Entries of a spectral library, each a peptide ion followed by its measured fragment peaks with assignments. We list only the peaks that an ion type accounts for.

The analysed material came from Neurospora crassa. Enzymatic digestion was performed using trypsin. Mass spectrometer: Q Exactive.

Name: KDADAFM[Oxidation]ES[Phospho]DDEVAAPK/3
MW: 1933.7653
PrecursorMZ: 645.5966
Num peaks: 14
102.055 18 Imm-E
120.081 49 Imm-F
129.103 48 y(1)-H2O
130.087 9 y(1)-NH3
147.113 24 y(1)
226.155 21 y(2)-H2O
244.166 100 y(2)
302.098 9 internal DAD
315.203 23 y(3)
386.243 17 y(4)
430.193 11 b(4)
485.309 8 y(5)
501.230 24 b(5)
648.300 30 b(6)
Confidence: 99%

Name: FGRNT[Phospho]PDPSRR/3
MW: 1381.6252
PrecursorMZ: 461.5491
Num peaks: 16
112.087 9 Imm-R-NH3
120.081 58 Imm-F
158.093 3 y(1)-NH3
175.119 26 y(1)
249.151 9 y(4)-H2O++
249.643 11 y(4)-NH3++
258.157 100 y(4)++
341.195 3 internal PSR
361.199 3 b(3)
364.195 10 y(6)++
401.227 6 y(3)-NH3
418.252 3 y(3)
475.241 3 b(4)
498.280 5 y(4)-NH3
558.279 18 b(5)-H3PO4
770.360 12 b(7)-H3PO4
Confidence: 99%